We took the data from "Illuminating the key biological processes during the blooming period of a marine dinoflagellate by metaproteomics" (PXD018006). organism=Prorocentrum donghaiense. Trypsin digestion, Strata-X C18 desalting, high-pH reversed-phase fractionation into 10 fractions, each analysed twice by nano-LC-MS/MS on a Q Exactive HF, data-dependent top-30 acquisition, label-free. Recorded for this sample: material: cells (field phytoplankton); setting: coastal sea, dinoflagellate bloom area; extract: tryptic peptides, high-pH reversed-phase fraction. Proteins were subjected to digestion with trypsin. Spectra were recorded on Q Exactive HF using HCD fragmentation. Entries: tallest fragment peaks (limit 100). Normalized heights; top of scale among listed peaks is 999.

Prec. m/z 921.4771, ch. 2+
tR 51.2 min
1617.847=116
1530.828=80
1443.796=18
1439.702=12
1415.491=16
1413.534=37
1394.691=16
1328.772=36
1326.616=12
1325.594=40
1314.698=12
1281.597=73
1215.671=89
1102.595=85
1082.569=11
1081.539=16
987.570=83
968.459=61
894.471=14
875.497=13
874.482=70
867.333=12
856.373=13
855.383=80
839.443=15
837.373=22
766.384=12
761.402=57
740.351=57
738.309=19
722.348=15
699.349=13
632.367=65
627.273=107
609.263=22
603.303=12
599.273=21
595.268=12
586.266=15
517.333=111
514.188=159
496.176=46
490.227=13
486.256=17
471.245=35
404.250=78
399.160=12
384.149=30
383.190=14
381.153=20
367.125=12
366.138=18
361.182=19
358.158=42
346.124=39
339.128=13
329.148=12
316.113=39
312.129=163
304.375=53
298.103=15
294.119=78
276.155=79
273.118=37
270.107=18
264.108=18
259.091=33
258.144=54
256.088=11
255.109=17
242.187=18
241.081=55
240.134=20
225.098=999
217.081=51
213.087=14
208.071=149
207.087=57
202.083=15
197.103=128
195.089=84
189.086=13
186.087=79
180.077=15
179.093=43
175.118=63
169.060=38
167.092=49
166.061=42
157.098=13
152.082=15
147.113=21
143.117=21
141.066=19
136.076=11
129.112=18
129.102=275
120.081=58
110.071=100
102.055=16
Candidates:
1) SHSSDILDLLEDLKEK	99%
Molecular formula: C79H132N20O30 | Precursor mass error: -1.2 ppm | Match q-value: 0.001 | Measured neutral mass: 1840.940 Da
Peak assignments:
  147.113 y1 +K
  276.155 y2 +E
  404.250 y3 +K
  517.333 y4 +L
  632.367 y5 +D
  761.402 y6 +E
  874.482 y7 +L
  987.570 y8 +L
  1102.595 y9 +D
  1215.671 y10 +L
  1328.772 y11 +I
  1443.796 y12 +D
  1530.828 y13 +S
  1617.847 y14 +S
  225.098 b2 +SH
  312.129 b3 +S
  399.160 b4 +S
  514.188 b5 +D
  627.273 b6 +I
  740.351 b7 +L
  855.383 b8 +D
  968.459 b9 +L
  1081.539 b10 +L
  129.102 y1-H2O
  258.144 y2-H2O
  207.087 b2-H2O
  294.119 b3-H2O
  381.153 b4-H2O
  496.176 b5-H2O
  609.263 b6-H2O
  722.348 b7-H2O
  837.373 b8-H2O
  197.103 a2
  599.273 a6
  242.187 int LK
  358.158 int LED
  471.245 int DLLE
  486.256 int EDLK
  102.055 Imm-E
  110.071 Imm-H